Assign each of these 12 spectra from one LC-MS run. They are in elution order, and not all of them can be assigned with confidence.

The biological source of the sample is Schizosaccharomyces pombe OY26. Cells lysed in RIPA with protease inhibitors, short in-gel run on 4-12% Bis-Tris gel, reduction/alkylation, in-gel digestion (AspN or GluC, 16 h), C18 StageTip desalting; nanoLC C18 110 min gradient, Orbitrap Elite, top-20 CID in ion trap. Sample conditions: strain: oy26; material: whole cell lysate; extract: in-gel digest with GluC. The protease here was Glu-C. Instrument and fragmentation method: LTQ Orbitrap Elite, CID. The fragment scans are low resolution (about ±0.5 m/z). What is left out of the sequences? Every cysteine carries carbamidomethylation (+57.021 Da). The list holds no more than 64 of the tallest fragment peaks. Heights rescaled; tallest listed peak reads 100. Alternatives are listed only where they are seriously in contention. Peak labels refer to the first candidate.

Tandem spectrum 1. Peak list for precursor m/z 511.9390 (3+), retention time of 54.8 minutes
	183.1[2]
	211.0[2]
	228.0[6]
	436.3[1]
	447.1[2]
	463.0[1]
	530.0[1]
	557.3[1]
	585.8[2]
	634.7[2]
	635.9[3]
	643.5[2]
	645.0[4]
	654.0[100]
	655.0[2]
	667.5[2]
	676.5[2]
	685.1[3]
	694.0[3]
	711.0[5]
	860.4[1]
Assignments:
654.0,y11++
228.0,b2
711.0,y12++
645.0,y11-H2O++
685.1,b12-H2O++
694.0,b12++
643.5,b11++
Suggested sequence: LNPRLQVEHPTTE (90%)
Matched intensity: 84%
Protein: Acetyl-CoA carboxylase (cut6, P78820)

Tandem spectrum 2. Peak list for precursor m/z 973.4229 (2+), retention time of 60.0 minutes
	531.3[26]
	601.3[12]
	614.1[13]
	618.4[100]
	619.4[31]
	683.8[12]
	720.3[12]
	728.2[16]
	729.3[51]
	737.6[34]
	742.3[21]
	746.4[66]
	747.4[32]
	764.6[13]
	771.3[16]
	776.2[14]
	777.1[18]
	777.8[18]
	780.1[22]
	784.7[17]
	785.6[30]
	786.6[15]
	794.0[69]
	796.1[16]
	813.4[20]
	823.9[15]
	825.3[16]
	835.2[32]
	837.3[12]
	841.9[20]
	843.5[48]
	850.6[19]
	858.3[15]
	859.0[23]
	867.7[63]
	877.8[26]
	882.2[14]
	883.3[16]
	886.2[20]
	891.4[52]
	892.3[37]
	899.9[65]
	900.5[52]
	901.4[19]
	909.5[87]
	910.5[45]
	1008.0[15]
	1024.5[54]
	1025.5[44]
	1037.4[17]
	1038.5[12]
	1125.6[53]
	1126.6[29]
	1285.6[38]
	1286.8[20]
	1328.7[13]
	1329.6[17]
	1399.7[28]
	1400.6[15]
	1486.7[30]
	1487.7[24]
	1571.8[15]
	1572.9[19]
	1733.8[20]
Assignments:
618.4,y5
909.5,y7
746.4,y6
867.7,y14++
1024.5,y8
1125.6,y9
843.5,b14++
910.5,y7 iso1
1025.5,y8 iso1
1285.6,y10
747.4,y6 iso1
619.4,y5 iso1
1486.7,y12
1126.6,y9 iso1
1399.7,y11
531.3,y4
1487.7,y12 iso1
1286.8,y10 iso1
1733.8,y14
1037.4,b9
1400.6,y11 iso1
823.9,y13++
1571.8,b13
1328.7,b11
601.3,y5-NH3
1038.5,b9 iso1
Suggested sequence: LVSCSNCTDYQSRNLE (99%)
Matched intensity: 51%
Protein: Serine--tRNA ligase, cytoplasmic (SPAC29A4.15, O14018)

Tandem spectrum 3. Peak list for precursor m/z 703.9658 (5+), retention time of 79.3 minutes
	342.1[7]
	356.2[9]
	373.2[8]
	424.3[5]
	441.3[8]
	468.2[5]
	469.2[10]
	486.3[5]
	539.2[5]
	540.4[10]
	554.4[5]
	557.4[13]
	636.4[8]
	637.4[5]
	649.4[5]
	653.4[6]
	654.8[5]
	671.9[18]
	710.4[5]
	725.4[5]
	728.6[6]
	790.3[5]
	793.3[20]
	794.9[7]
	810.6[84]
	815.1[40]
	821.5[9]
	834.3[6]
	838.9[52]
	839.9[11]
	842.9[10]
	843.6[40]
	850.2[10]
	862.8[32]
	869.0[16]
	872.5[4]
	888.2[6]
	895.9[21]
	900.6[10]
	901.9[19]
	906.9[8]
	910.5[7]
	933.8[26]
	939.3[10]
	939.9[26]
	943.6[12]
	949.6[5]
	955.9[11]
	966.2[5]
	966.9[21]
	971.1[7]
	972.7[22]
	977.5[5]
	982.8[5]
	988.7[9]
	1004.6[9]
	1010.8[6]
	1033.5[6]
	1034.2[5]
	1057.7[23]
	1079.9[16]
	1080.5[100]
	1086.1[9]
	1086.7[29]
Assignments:
939.9,y19++
901.9,b19++
1086.1,b35+++ or y34-H2O+++
441.3,b5
636.4,b7-NH3
342.1,b4
653.4,b7
424.3,b5-NH3
554.4,b6
710.4,b8
Suggested sequence: AGNVVIVGGGDTATVAKKYGKEDALSHVSTGGGASLE (90%)
Matched intensity: 10%
Protein: Phosphoglycerate kinase (pgk1, O60101)

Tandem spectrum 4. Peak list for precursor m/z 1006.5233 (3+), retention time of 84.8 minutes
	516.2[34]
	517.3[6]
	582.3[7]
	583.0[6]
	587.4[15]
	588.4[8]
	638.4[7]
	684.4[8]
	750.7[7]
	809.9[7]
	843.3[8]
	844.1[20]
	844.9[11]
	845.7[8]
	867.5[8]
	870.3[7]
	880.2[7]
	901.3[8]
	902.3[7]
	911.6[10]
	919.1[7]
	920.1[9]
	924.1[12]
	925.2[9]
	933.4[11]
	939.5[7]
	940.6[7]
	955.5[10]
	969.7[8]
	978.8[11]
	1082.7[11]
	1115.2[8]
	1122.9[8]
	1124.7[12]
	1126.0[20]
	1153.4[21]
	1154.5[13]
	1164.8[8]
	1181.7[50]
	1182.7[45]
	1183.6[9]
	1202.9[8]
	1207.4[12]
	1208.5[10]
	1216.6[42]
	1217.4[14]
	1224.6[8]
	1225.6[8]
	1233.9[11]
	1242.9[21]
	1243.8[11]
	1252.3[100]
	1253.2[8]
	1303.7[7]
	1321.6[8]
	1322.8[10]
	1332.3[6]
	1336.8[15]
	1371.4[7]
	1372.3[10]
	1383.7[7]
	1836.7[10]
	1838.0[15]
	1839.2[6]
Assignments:
1181.7,b12
1182.7,b12 iso1
1216.6,b29++
516.2,y5
1242.9,b30-H2O++
1153.4,y14
587.4,y6
1154.5,y14 iso1
924.1,b21-H2O++
933.4,b21++
1082.7,b11
1836.7,y23
843.3,y10
1224.6,y15
1225.6,y15 iso1
1371.4,b33++
517.3,y5 iso1
Suggested sequence: LIAAGNEKLATVPTGGAASAAPAAAAGGAAPAAEE (60%)

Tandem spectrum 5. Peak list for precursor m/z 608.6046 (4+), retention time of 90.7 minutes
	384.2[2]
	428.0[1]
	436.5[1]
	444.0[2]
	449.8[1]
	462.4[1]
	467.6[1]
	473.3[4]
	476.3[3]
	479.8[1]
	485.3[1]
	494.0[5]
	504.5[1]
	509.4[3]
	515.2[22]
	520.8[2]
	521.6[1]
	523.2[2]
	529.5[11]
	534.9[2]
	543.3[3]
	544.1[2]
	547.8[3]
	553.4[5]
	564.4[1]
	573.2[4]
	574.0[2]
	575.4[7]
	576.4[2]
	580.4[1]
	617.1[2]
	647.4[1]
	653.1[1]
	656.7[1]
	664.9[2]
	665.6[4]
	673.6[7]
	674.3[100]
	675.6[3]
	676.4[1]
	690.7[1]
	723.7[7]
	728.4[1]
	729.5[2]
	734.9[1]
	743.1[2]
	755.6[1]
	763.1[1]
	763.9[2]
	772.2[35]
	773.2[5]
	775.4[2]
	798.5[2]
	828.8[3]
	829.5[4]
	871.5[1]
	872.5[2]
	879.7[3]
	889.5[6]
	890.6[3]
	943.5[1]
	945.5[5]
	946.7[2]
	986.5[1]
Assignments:
674.3,b6 or y12++
772.2,y14++
515.2,y14+++
575.4,b5
889.5,b8
945.5,y8
473.3,y8++
543.3,b10++
890.6,b8 iso1
476.3,b4
828.8,y15++
946.7,y8 iso1
576.4,b5 iso1
617.1,y11++
Suggested sequence: AKYLVVTNPVNSTVPIFKKALE (99%)
Matched intensity: 63%
Protein: Malate dehydrogenase, mitochondrial (MDH1, Q9Y7R8)

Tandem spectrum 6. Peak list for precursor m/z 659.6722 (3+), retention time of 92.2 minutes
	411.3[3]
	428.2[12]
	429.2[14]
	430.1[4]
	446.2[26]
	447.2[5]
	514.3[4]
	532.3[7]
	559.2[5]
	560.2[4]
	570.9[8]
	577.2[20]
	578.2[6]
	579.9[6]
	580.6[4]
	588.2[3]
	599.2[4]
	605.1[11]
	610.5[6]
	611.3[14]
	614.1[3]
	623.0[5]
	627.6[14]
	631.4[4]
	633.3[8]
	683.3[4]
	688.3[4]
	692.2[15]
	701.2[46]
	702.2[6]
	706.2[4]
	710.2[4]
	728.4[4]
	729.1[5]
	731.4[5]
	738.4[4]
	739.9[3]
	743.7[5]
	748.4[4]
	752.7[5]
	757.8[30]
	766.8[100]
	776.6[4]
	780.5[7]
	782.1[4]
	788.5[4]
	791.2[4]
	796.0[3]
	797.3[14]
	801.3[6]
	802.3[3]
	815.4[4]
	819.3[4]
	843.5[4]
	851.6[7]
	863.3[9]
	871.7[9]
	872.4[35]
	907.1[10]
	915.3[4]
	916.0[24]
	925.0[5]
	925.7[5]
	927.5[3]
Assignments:
766.8,b14++
701.2,b13++
872.4,b16++
757.8,b14-H2O++ or b14-NH3++
446.2,y4
577.2,y5
627.6,b12-H2O++
429.2,y4-NH3 or b8++
428.2,y4-H2O
578.2,y5 iso1
447.2,y4 iso1
706.2,y6
819.3,y7
Suggested sequence: EKLSGKITGMLLEMPNSE (99%)
Matched intensity: 51%
Protein: Polyadenylate-binding protein, cytoplasmic and nuclear (pab1, P31209)

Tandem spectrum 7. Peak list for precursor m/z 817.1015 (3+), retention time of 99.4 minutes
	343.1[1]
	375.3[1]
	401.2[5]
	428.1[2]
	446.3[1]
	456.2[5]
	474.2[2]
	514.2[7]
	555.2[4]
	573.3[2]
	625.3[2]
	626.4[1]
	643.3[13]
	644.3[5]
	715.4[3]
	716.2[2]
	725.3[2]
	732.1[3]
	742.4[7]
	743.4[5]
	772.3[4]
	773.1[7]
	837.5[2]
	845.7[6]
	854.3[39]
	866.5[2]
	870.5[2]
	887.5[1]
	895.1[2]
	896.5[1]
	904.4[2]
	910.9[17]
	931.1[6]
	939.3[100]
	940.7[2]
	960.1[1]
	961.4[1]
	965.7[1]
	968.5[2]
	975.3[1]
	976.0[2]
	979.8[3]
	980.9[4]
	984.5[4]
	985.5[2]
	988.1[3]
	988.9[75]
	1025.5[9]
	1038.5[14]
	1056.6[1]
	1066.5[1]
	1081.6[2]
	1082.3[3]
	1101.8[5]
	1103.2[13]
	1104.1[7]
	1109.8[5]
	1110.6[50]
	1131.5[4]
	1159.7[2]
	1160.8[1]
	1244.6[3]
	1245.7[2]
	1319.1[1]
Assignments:
939.3,y16++
988.9,y17++
854.3,b16++ or y14++
910.9,y15++
1038.5,y18++
643.3,y5
1103.2,b20++
742.4,y6
514.2,y4
401.2,y3
644.3,y5 iso1
456.2,b5-H2O
984.5,y8
555.2,b6-H2O
1131.5,y9
1244.6,y10
870.5,y7
474.2,b5
625.3,y5-H2O
1159.7,y21++
573.3,b6
968.5,b18++
985.5,y8 iso1
1245.7,y10 iso1
Suggested sequence: MVGSVVGIYNGKLFNQVEIRPE (99%)
Matched intensity: 67%

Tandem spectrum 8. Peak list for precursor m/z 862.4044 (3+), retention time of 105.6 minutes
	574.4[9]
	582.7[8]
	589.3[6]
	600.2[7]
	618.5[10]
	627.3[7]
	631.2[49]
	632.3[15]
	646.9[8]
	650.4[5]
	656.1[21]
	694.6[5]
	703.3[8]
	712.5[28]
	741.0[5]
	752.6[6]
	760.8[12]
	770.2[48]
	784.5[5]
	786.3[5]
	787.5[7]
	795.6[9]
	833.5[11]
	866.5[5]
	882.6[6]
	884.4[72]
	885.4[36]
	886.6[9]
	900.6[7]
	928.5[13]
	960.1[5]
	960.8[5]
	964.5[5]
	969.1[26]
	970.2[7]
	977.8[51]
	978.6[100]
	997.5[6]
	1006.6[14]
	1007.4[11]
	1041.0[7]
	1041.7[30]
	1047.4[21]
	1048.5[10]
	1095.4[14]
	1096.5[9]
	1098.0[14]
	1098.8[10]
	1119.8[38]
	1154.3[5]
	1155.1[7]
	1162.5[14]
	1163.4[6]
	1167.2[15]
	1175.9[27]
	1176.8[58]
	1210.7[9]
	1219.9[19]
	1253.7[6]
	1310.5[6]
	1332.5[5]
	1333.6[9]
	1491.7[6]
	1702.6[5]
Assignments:
884.4,y9
977.8,b19++
631.2,y6
770.2,b15++
1119.8,b22++
885.4,y9 iso1
712.5,b14++
1175.9,b23++
969.1,b19-H2O++
1047.4,y10
656.1,b13++
1219.9,b24++
1167.2,b23-H2O++
632.3,y6 iso1
1162.5,y11
1095.4,b10
1006.6,b20++
928.5,b18++
760.8,b15-H2O++
618.5,b12-H2O++
1048.5,y10 iso1
1210.7,b24-H2O++
574.4,y5
1096.5,b10 iso1
646.9,b13-H2O++
703.3,b14-H2O++
627.3,b12++
1163.4,y11 iso1
997.5,b20-H2O++
1310.5,b13
1332.5,y13
Suggested sequence: DGQIQDTHSISAGLDYPGVGPELSE (99%)
Matched intensity: 61%
Protein: Tryptophan synthase (trp2, O13831)

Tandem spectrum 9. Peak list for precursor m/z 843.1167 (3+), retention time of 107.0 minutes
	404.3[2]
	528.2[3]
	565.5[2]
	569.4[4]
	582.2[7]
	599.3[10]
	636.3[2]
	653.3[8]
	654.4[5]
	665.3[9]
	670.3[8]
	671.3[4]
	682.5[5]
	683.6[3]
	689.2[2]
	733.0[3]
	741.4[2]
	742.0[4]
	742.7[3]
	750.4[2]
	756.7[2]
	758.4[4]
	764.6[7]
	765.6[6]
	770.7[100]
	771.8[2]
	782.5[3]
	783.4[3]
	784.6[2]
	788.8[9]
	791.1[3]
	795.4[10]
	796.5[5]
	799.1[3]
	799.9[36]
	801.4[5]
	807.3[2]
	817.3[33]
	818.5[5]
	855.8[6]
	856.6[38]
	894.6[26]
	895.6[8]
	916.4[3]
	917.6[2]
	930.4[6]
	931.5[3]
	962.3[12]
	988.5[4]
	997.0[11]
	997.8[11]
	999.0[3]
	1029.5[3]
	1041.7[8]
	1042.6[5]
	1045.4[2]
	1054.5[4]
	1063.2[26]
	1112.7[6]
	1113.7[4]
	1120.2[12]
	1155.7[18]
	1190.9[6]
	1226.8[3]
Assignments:
770.7,b21+++
799.9,b14++
817.3,y8
894.6,b8
997.0,b18++
795.4,b7
665.3,b6-NH3 or b18+++
895.6,b8 iso1
1041.7,b9
930.4,y9
1112.7,b10
818.5,y8 iso1
682.5,b6
796.5,b7 iso1
1042.6,b9 iso1
742.0,b13++
569.4,b5
1113.7,b10 iso1
1226.8,b11
931.5,y9 iso1
683.6,b6 iso1
404.3,y4
1045.4,y10
Suggested sequence: LRDALLLVFANKQDLPNAMNAAE (99%)
Matched intensity: 53%
Protein: ADP-ribosylation factor 1 (arf1, P36579)

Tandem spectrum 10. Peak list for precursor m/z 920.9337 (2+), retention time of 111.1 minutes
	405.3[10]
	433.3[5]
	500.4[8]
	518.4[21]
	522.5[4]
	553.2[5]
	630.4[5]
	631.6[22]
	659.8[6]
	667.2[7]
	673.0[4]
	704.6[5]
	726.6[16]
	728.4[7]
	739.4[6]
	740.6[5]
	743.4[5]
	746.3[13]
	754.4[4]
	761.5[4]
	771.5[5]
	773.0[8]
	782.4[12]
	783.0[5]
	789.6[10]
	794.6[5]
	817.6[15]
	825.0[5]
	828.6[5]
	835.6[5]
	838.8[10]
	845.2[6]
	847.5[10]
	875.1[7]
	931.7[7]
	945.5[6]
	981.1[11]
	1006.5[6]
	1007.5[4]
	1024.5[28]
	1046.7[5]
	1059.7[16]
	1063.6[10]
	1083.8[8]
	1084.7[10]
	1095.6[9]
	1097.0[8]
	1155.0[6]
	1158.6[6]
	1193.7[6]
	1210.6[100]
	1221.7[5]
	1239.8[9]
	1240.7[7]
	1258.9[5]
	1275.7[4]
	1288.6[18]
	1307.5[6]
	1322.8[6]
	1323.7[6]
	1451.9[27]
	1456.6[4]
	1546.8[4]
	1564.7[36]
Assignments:
1210.6,y10
1564.7,y13
1024.5,y8
1451.9,b12
631.6,b5
518.4,b4
1288.6,b11
1059.7,b9
817.6,b7
746.3,b6
782.4,y6
405.3,b3
1095.6,y9
500.4,b4-H2O
931.7,b8
667.2,y5
728.4,b6-H2O
1006.5,y8-H2O
553.2,y4
Suggested sequence: YIQLIDANQDNYLEE (95%)
Matched intensity: 56%

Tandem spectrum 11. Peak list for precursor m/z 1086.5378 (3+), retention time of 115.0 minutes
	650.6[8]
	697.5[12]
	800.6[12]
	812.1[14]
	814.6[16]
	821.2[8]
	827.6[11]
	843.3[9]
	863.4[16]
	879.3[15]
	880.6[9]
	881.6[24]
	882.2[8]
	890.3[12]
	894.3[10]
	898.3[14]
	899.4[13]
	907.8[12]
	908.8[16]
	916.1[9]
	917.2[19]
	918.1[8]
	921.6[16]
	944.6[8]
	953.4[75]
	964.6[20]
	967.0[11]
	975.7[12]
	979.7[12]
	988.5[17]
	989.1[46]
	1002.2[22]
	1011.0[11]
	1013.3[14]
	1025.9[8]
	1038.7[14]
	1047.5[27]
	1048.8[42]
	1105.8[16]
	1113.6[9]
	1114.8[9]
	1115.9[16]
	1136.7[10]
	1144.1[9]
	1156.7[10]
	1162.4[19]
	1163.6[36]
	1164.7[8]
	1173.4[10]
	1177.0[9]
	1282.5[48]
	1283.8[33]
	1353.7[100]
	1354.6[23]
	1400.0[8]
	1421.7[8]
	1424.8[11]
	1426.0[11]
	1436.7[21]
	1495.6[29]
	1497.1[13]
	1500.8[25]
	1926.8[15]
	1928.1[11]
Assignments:
1353.7,y16
953.4,b19++
1282.5,y15
1495.6,y18
1047.5,b10
1354.6,y16 iso1
1436.7,b31++
1162.4,b11
988.5,b20++
863.4,b8
979.7,b20-H2O++
1421.7,y31++
882.2,b17++
Suggested sequence: GTEQTKAFLADPSAFVVAAAPAAAAGGEAEAPAAE (90%)
Matched intensity: 35%
Protein: Large ribosomal subunit protein uL10 (rpp0, O74864)

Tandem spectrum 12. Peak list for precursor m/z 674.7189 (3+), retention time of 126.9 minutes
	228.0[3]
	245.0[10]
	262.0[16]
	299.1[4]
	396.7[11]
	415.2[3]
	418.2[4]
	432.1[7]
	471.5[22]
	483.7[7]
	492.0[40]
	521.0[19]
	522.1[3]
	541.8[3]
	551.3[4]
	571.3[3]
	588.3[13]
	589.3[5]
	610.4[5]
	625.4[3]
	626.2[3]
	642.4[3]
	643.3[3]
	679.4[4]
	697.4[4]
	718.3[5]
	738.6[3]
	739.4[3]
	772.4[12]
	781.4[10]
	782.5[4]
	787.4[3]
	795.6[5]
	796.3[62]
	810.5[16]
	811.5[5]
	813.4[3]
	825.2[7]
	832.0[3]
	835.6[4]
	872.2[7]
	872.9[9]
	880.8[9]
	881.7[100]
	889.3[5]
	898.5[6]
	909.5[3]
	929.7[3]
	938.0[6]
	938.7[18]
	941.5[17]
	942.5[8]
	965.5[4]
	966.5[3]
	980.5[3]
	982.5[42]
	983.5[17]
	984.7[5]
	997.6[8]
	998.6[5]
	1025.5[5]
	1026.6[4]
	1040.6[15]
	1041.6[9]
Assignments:
796.3,b15++
982.5,y9
492.0,y9++
471.5,b9++
521.0,b10++
941.5,b9
983.5,y9 iso1
262.0,y2
810.5,b8
1040.6,b10
588.3,y5
772.4,y7
245.0,y2-NH3
1041.6,b10 iso1
880.8,b17++
942.5,b9 iso1
432.1,y4
610.4,b6
589.3,y5 iso1
811.5,b8 iso1
299.1,b3
679.4,b7-H2O
697.4,b7
415.2,y4-NH3
571.3,y5-NH3
228.0,b2
Suggested sequence: VQAPTLSIMVPLLARGLNE (99%)
Matched intensity: 57%
Protein: Elongation factor 3 (tef3, O94489)